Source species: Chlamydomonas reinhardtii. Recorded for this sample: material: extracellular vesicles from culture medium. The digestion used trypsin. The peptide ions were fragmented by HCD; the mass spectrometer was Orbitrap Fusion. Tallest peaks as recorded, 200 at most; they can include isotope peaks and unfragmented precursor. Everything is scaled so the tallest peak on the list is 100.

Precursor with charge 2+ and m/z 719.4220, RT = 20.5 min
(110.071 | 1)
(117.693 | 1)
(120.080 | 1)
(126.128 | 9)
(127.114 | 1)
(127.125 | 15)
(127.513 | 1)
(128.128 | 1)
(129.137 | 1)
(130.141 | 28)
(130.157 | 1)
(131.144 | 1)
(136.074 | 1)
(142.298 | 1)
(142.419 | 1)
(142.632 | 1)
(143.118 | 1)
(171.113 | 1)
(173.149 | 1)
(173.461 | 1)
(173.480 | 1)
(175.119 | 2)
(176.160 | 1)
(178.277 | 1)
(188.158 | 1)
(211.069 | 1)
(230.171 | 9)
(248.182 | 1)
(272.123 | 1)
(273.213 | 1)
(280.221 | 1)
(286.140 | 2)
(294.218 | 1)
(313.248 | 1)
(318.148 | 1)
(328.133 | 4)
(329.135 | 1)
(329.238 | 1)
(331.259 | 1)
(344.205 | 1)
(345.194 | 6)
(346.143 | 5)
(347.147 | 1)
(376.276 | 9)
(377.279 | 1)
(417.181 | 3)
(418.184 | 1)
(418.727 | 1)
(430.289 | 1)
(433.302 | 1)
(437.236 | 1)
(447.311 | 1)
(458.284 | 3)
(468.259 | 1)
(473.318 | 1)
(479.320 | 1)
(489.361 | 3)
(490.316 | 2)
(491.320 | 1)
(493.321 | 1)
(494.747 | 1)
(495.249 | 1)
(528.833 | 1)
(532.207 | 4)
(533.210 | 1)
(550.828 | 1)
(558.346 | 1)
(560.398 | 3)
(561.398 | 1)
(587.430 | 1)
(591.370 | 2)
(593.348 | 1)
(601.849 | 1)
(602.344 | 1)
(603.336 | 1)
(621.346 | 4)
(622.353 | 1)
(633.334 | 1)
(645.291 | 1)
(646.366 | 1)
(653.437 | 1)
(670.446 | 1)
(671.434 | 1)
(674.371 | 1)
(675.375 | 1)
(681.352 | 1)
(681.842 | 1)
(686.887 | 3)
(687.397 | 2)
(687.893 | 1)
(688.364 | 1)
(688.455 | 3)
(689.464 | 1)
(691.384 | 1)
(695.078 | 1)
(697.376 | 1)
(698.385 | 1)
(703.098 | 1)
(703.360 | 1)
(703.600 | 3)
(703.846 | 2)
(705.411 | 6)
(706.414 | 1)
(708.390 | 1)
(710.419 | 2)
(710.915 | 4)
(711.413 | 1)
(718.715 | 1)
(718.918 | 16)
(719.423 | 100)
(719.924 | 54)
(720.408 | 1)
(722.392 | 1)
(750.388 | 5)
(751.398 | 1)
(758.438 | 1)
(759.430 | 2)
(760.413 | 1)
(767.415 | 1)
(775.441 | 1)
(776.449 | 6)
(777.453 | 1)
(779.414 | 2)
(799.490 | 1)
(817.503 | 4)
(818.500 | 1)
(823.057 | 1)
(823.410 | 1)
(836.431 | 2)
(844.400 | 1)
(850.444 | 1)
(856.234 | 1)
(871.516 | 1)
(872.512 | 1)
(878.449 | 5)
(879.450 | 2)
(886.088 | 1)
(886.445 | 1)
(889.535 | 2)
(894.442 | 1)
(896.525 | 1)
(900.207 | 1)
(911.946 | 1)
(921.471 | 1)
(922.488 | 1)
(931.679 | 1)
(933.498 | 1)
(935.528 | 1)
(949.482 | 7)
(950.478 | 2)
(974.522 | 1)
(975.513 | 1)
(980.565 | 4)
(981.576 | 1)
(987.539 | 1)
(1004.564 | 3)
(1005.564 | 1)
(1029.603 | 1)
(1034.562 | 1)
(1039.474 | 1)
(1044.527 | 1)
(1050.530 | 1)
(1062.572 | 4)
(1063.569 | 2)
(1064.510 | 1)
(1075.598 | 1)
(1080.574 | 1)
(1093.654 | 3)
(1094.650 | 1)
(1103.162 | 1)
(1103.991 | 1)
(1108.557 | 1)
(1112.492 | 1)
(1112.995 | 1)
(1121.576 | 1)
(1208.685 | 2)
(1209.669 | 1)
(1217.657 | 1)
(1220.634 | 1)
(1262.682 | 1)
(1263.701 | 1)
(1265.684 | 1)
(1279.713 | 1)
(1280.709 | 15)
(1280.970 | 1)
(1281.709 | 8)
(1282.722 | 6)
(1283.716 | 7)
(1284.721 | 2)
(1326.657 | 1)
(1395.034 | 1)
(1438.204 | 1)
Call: [TMT6plex]-DLYEQAIK[TMT6plex]
Confidence: confident
Modified residues: a TMT 6/10/11-plex tag on the N-terminus and a TMT 6/10/11-plex tag on K8
Formula: C60[13C]8H110N12[15N]2O19
Mass error: +1.0 ppm
Cleavages seen: 7 of 7
Ion assignments:
ion	m/z
reporter	126.128
reporter	127.125
reporter	128.128
reporter	129.137
reporter	130.141
reporter	131.144
Y immonium	136.074
intact tag	230.171
b1	345.194
y1	376.276
y1 isotope	377.279
a2	430.289
b2	458.284
y2	489.361
y3	560.398
y3 isotope	561.398
a3	593.348
b3-H2O	603.336
b3	621.346
b3 isotope	622.353
y4-H2O	670.446
y4-NH3	671.434
y4	688.455
y4 isotope	689.464
parent-H2O²⁺	710.419
parent-NH3²⁺	710.915
parent-NH3²⁺ isotope	711.413
parent²⁺	719.423
parent²⁺ isotope	719.924
a4	722.392
b4	750.388
b4 isotope	751.398
y5-H2O	799.490
y5	817.503
y5 isotope	818.500
b5	878.449
b5 isotope	879.450
b6	949.482
b6 isotope	950.478
y6	980.565
y6 isotope	981.576
b7	1062.572
b7 isotope	1063.569
y7	1093.654
y7 isotope	1094.650